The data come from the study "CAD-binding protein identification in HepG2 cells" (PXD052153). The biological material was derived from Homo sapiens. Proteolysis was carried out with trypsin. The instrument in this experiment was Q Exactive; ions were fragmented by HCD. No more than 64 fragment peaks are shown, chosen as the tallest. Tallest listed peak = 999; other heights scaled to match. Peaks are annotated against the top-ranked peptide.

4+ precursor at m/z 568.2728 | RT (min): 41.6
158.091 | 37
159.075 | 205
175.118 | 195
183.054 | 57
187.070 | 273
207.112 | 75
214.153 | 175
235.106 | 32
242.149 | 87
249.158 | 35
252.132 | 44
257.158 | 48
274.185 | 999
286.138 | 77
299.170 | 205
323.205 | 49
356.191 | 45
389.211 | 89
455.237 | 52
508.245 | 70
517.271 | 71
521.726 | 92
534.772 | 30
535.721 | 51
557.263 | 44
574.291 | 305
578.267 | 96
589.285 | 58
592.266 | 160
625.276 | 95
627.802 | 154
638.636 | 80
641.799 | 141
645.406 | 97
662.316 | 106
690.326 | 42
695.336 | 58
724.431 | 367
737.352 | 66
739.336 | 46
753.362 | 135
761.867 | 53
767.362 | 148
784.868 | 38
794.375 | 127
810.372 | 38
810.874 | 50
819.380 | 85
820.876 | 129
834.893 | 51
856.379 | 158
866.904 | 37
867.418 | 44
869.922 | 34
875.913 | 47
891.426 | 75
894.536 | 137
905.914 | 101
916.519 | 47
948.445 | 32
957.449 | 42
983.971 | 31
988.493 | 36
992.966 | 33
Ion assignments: 175.118 y1 | 274.185 y2 | 389.211 y3 | 517.271 y4 | 574.291 y5 | 737.352 y6 | 794.375 y7 | 891.426 y8 | 819.380 y15^2+ | 875.913 y16^2+ | 957.449 y17^2+ | 992.966 y18^2+ | 187.070 b2 | 286.138 b3 | 158.091 y1-NH3 | 257.158 y2-NH3 | 557.263 y5-NH3 | 810.372 y15-H2O^2+ | 948.445 y17-H2O^2+ | 983.971 y18-H2O^2+ | 159.075 a2 | 207.112 internal AY-CO | 235.106 internal AY | 252.132 internal PPG | 810.874 y15-H2O^2+ isotope
Candidate sequences:
#1 GEVAYIDGQVLVPPGYGQDVR with a calcium ion in place of two protons (+37.947 Da) (unlocalised) - 0.90
Protein: Multifunctional protein CAD (CAD, P27708) | Measured neutral mass: 2269.062 Da